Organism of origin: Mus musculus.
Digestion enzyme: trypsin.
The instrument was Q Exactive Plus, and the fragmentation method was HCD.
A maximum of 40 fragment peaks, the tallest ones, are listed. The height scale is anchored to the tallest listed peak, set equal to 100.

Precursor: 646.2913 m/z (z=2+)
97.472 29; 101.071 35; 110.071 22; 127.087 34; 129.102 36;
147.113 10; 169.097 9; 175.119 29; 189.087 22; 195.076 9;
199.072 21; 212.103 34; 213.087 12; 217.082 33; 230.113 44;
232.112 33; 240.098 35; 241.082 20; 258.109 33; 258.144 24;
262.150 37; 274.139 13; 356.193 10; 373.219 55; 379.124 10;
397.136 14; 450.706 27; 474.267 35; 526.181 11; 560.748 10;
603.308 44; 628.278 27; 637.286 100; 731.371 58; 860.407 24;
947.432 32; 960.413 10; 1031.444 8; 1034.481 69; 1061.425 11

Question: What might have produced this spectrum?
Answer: QESSEQETPTR - secure, 99%

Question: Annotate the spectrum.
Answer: parent-H2O(2+) (637.286) | y9 (1034.481) | y6 (731.371) | y3 (373.219) | a2 (230.113) | y5 (603.308) | a1 (101.071) | b2-H2O (240.098) | y4 (474.267) | int ES (217.082) | b2 (258.109) | y8 (947.432) | y1 (175.119) | y7 (860.407) | int ES-CO (189.087) | int ES-H2O (199.072) | b2-NH3 (241.082) | y3-NH3 (356.193)